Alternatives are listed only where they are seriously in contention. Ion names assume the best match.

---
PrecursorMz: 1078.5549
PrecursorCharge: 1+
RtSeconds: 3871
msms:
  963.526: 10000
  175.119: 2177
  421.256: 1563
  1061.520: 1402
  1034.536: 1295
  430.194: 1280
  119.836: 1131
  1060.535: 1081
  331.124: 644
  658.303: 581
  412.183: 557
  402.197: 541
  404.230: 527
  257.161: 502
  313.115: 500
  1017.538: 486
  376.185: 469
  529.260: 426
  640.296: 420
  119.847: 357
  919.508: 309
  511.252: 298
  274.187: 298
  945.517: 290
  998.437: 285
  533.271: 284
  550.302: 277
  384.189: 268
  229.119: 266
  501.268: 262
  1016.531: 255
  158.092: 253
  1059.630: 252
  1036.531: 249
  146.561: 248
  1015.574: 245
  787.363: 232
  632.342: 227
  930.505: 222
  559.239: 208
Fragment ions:
| m/z | ion |
|---|---|
| 175.12 | y1+ |
| 274.19 | y2+ |
| 421.26 | y3+ |
| 550.30 | y4+ |
| 963.53 | y9+ |
| 331.12 | b4+ |
| 430.19 | b5+ |
| 529.26 | b6+ |
| 658.30 | b7+ |
| 632.34 | y5-NH3+ |
| 945.52 | y9-H2O+ |
| 412.18 | b5-H2O+ |
| 511.25 | b6-H2O+ |
| 640.30 | b7-H2O+ |
| 787.36 | b8-H2O+ |
| 402.20 | a5+ |
| 501.27 | a6+ |
| 1060.54 | prec-H2O+ |
| 1061.52 | prec-NH3+ |
| 229.12 | internal-VE |
| 376.19 | internal-VEF |
Best candidate: DGTGVVEFVR (confident)
Modified residues: none; Calculated monoisotopic mass: 1077.5455 Da; Backbone bonds with an ion: 7 of 9; Order not fixed by the main ion series: G2-G4

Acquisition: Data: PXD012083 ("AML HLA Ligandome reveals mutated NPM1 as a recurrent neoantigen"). This sample is of Homo sapiens origin. Experimental condition: clinical group: acute myeloid leukemia; extract: HLA-bound peptides (immunoprecipitation). There was no protease digestion in this experiment. The method of fragmentation was HCD.